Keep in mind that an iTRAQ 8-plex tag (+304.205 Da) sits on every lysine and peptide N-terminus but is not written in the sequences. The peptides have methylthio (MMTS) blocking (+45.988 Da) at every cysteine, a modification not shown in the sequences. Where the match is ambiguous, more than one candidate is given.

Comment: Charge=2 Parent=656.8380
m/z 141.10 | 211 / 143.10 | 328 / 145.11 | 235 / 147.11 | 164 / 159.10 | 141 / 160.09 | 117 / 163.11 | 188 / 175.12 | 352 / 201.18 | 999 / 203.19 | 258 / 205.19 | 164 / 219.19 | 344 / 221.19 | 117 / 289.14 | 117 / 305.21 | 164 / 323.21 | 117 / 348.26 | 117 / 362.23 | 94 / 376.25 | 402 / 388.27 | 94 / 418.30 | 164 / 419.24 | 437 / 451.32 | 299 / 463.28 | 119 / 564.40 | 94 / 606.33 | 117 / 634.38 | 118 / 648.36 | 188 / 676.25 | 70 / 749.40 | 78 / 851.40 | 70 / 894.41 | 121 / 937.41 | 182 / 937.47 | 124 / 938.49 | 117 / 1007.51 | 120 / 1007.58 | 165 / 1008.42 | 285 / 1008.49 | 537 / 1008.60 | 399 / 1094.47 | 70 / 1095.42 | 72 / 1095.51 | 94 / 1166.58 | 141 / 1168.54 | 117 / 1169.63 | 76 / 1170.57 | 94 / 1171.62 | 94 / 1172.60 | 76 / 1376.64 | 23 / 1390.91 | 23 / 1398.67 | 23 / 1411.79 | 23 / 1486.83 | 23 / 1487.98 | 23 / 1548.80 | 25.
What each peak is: {"y1": 175.12, "y3": 419.24, "y8": 937.41, "b1": 376.25, "b2": 463.28, "b4": 648.36, "b6": 894.41, "b7": 1007.51, "a1": 348.26}
Best hit: ASANMDLMR - 99%
Formula: C46[13C]7H93N16[15N]O17S2
Monoisotopic mass: 1311.6582 Da
Matched intensity: 21%
Bonds covered: 6 of 8
Observed mass: 1311.661 Da
Order not fixed by the main ion series: A3-N4, M5-D6

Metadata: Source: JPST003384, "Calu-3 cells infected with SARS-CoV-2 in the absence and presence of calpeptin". organism=Homo sapiens. Experimental condition: strain: Calu-3; material: cells. The peptides come from proteins digested with trypsin. Source instrument: TripleTOF 5600.